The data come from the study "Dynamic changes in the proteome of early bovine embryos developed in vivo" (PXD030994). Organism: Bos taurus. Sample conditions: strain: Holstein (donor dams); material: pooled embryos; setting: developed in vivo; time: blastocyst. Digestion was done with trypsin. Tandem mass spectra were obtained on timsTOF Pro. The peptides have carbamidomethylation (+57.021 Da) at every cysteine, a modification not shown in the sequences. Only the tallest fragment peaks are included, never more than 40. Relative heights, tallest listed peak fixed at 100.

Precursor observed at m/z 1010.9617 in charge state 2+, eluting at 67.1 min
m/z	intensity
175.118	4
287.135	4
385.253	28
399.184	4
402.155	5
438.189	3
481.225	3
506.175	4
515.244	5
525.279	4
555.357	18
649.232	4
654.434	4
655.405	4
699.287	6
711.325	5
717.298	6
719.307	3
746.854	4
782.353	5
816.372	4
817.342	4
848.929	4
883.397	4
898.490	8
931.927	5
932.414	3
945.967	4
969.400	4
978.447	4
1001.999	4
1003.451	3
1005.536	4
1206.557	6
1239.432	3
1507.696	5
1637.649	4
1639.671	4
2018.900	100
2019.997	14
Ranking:
1. SAQDLSDVCM[Oxidation]DEVGIPLR, very high
Calculated mass: 2019.9241 Da
Cleavages seen: 11 of 17
Organism: Bos taurus
Measured neutral mass: 2019.909 Da
Assignments:
175.118	y1
385.253	y3
555.357	y5
654.434	y6
898.490	y8
931.927	y16^2+
287.135	b3
402.155	b4
515.244	b5
717.298	b7
816.372	b8
699.287	b7-H2O